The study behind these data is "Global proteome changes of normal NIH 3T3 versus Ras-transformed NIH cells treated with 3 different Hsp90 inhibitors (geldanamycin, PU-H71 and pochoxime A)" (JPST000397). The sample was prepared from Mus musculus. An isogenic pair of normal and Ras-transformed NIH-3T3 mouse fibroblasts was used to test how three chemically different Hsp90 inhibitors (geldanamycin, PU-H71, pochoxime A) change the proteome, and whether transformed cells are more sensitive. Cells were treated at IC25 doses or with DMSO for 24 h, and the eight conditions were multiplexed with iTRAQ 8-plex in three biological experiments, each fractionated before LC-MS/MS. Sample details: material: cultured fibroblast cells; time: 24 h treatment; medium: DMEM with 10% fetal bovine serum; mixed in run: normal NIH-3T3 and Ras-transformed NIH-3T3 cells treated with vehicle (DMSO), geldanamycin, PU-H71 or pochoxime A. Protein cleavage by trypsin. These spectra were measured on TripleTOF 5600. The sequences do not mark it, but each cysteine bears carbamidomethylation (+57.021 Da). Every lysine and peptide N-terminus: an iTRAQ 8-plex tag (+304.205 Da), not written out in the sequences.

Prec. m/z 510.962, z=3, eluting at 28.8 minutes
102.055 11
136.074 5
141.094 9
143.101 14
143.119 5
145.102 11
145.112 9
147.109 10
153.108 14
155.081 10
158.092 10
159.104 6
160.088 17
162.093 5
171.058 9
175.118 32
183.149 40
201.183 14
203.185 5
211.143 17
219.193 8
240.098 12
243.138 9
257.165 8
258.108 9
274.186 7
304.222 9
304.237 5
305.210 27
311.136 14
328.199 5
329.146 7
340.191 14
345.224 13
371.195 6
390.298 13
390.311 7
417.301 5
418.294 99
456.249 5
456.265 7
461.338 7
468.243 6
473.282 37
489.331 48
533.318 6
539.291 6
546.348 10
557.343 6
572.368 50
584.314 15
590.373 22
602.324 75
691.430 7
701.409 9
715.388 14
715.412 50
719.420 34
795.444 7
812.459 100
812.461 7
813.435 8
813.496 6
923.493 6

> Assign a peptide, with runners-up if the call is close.
LATEPLEQAVR (secure, 99%)

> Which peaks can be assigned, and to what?
* 102.06 = imm. E
* 158.09 = y1-NH3
* 175.12 = y1
* 183.15 = int PL-CO
* 211.14 = int PL
* 240.10 = int EQ-H2O
* 258.11 = int EQ
* 274.19 = y2
* 305.21 = intact tag
* 311.14 = int EQA-H2O
* 328.20 = y3-NH3
* 329.15 = int EQA
* 345.22 = y3
* 390.30 = a1
* 418.29 = b1
* 456.25 = y4-NH3
* 461.34 = a2
* 468.24 = int PLEQ
* 473.28 = y4
* 489.33 = b2
* 572.37 = b3-H2O
* 584.31 = y5-H2O
* 590.37 = b3
* 602.32 = y5
* 691.43 = a4
* 701.41 = b4-H2O
* 715.41 = y6
* 719.42 = b4
* 795.44 = y7-NH3
* 812.46 = y7
* 923.49 = y8-H2O

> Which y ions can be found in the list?
y1, y2, y3, y4, y5, y6 and y7.

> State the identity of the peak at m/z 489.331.
m/z 489.331, ion b2, the first 2 residues (LA), charge 1+.